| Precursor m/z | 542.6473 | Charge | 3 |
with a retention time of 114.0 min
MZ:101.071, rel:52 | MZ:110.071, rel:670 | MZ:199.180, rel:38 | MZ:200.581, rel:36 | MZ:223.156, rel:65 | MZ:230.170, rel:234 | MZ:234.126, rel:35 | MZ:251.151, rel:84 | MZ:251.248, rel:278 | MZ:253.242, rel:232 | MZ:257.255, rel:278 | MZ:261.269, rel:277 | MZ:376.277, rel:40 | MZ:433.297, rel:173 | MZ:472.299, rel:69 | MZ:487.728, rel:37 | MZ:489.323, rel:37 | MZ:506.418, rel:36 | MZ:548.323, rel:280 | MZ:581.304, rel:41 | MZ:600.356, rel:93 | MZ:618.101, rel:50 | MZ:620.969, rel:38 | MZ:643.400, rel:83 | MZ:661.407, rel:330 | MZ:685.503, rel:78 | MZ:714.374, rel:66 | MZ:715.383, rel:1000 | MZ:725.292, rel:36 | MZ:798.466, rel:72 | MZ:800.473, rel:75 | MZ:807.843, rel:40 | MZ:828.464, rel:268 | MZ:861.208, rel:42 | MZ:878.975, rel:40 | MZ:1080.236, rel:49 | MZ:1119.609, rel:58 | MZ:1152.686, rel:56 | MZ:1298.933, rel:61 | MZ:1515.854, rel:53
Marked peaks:
ion	m/z
y1 +K[TMT6plex]	376.277
y2 +G	433.297
y3 +D	548.323
y4 +L	661.407
y5 +H	798.466
b2 +[TMT6plex]-LE	472.299
b3 +Q	600.356
b4 +D	715.383
b5 +L	828.464
y4-H2O	643.400
a5	800.473
internal-LH-CO	223.156
internal-LH	251.151
Q immonium	101.071
H immonium	110.071
whole tag	230.170
Peptide: [TMT6plex]-LEQDLHLDGK[TMT6plex], probability 0.99
Calculated mass: 1624.9190 Da | Bonds covered: 8 of 9 | Protein: Interleukin enhancer-binding factor 2 (MGAL_10B013438, A0A8B6HEK0) | Residues: 190-199 | Residues whose order the peaks leave open: L1-E2

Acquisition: The sample comes from Mytilus galloprovincialis. Sample conditions: run type: fraction series; material: gills; mixed conditions: control, solvent control (acetone) and TDCPP 10 µg/L at 7 and 28 days; extract: high pH reversed-phase peptide fraction; fraction: fraction 3. The peptides result from digestion with trypsin. Instrument | LTQ Orbitrap Elite.